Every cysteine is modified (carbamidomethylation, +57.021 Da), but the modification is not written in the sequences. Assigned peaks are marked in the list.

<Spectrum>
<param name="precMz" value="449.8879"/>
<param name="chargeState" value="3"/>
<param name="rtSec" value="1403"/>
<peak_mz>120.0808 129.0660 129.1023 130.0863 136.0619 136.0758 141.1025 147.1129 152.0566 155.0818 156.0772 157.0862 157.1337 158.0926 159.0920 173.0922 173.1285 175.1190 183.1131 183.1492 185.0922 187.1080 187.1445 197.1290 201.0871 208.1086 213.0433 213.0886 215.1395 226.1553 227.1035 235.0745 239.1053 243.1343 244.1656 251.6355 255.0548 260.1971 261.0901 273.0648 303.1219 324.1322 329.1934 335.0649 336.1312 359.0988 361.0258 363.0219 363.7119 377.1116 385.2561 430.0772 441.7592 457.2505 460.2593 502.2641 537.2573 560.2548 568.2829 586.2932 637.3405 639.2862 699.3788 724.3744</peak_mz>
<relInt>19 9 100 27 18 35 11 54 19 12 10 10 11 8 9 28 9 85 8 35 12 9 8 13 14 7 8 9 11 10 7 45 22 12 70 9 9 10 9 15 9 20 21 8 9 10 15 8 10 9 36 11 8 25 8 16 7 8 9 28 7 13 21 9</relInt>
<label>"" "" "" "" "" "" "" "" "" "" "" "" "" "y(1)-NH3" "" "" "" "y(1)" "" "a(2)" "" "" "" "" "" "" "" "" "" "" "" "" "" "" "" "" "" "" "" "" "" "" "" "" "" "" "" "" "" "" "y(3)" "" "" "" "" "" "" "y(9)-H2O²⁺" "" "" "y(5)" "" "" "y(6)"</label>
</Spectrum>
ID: PIEM[Oxidation]HSHDPLR - 0.40; else none of these - 0.60
Observed mass: 1346.642 Da

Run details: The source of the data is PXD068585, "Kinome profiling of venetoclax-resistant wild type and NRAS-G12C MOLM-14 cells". In terms of species, the sample is from Homo sapiens. Experimental condition: strain: MOLM-14; material: cells; genotype: NRAS G12C; extract: multiplexed kinase inhibitor bead enrichment. The sample was digested using trypsin. Instrument: Q Exactive HF (fragmentation by HCD).